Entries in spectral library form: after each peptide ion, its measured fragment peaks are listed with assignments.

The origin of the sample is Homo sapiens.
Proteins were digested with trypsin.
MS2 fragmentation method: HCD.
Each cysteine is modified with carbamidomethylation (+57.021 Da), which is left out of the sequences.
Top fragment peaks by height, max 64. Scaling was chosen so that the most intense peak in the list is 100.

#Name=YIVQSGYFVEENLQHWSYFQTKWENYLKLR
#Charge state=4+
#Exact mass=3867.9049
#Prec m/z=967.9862
# mz	norm. int.	assignment
249.161	100	a2
136.076	69	imm Y
277.156	49	b2
1121.615	29	y8
1122.595	21
1122.886	17
1407.198	16	y21²⁺ isotope
1100.067	11	y16²⁺
228.135	11	VQ internal
806.494	11	y6
935.539	11	y7
938.485	11	y14²⁺
1031.538	10	y15²⁺
308.125	10	SGY internal
1342.683	10	y20²⁺ isotope
1530.264	9	y23²⁺ isotope
1159.564	9
419.157	9
1406.701	8	y21²⁺
120.081	7	imm F
1277.664	7	y19²⁺
391.160	6
1350.759	6	y10
566.226	6
211.109	6
1198.898	6
1398.198	6	y21-NH3²⁺
1020.185	6	y23³⁺
1155.578	6	y17-NH3²⁺
1198.594	6
1154.232	5
175.120	5	y1
1249.714	5	y9
971.163	5	y22³⁺
1221.136	5
1456.245	5	y22²⁺
1116.882	5
895.466	5
1342.189	5	y20²⁺
1093.547	5	y25³⁺
376.226	5	b3
119.050	4
455.194	4	SGYF internal
416.299	4	y3
813.452	4	y12²⁺
1529.767	4	y23²⁺
1199.273	4
1164.094	4	y17²⁺
129.103	4
117.103	4
1154.538	4
554.263	4
1165.072	4
315.168	4	VQS internal
1153.924	4
1333.684	4	y20-NH3²⁺
283.146	3
204.139	3
625.359	3	y9²⁺
368.162	3	GYF internal
1117.539	3
692.446	3	y5
1075.528	3
561.308	3	y8²⁺
Assignment confidence: 99%